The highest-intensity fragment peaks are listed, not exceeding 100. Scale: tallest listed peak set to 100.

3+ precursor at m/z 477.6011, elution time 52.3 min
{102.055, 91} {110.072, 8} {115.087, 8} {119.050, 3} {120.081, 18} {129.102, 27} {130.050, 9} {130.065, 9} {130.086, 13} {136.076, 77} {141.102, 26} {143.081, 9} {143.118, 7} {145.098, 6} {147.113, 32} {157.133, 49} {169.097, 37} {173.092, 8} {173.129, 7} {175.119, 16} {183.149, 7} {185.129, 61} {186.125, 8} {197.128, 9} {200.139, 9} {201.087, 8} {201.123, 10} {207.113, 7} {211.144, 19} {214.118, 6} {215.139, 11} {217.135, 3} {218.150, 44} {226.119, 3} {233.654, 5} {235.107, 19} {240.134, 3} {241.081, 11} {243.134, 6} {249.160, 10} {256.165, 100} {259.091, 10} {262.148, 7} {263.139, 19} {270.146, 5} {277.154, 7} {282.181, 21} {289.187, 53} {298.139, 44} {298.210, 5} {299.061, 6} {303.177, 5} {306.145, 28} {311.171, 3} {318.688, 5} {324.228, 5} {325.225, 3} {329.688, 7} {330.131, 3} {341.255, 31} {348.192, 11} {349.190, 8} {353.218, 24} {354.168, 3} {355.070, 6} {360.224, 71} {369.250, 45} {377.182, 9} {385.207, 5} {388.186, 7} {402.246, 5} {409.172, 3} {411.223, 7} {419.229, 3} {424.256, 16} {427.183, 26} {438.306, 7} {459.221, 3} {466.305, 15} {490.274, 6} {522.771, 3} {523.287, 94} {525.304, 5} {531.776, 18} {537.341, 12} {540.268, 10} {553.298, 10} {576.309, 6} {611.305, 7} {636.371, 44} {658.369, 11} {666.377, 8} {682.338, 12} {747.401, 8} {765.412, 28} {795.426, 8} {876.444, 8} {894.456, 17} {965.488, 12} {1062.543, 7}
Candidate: LAALPAEELYAAAK (99%)
Formula: C66H107N15O20
Precursor mass error: -0.1 ppm
Matched intensity: 83%
Cleavages seen: 12 of 13
Organism: Frankia alni
Order taken from the database: L1-A2
Peak annotations: 102.06 (imm E), 115.09 (AA-CO internal), 129.10 (y1-H2O), 130.09 (y1-NH3), 136.08 (imm Y), 141.10 (PA-CO internal), 143.08 (AA internal), 145.10 (y3++), 147.11 (y1), 157.13 (a2), 169.10 (PA internal), 173.09 (AE-CO internal), 183.15 (LP-CO internal), 185.13 (b2), 200.14 (y2-H2O), 201.09 (AE internal), 201.12 (y2-NH3), 207.11 (YA-CO internal), 211.14 (LP internal), 214.12 (AAA internal), 215.14 (EL-CO internal), 218.15 (y2), 235.11 (YA internal), 241.08 (EE-H2O internal), 243.13 (EL internal), 249.16 (LY-CO internal), 256.17 (b3), 259.09 (EE internal), 262.15 (y5++), 277.15 (LY internal), 282.18 (ALP internal), 289.19 (y3), 298.14 (PAE internal), 306.15 (YAA internal), 318.69 (y6++), 330.13 (AEE internal), 341.26 (a4), 348.19 (LYA internal), 353.22 (AALP internal), 360.22 (y4), 369.25 (b4), 377.18 (YAAA internal), 411.22 (LPAE internal), 419.23 (LYAA internal), 427.18 (PAEE internal), 438.31 (a5), 466.31 (b5), 522.77 (y10-H2O++), 523.29 (y5), 531.78 (y10++), 537.34 (b6), 540.27 (PAEEL internal), 636.37 (y6), 666.38 (b7), 747.40 (y7-H2O), 765.41 (y7), 795.43 (b8), 876.44 (y8-H2O), 894.46 (y8), 965.49 (y9), 1062.54 (y10)

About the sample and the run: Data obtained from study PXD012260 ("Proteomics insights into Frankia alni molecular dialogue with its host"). The sample material stems from Frankia alni ACN14a. Sample conditions: strain: ACN14a. Digestion of the proteins employed trypsin. Measured on Q Exactive.